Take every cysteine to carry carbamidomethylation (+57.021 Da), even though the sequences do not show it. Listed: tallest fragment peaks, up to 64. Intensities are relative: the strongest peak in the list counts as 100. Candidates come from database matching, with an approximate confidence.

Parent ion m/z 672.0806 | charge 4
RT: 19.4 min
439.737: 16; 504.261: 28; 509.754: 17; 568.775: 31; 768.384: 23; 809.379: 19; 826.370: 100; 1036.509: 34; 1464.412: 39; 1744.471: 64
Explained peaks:
- 826.370: y7
- 1036.509: y9
- 439.737: b8 2+
- 504.261: b9 2+
- 568.775: b10 2+
- 768.384: b14 2+
- 509.754: y9-H2O 2+
Proposed sequence: RANQGLTHEEPSSKNPLSYDTQGR
Confidence in the match: 90%
Close rivals: none found
Molecular formula: C111H177N37O41
Theoretical neutral mass: 2684.2903 Da
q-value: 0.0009
Observed mass: 2684.293 Da

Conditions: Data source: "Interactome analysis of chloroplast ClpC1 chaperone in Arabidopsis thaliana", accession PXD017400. Source organism: Arabidopsis thaliana. Cleavage enzyme: trypsin. Analysis was carried out on Q Exactive.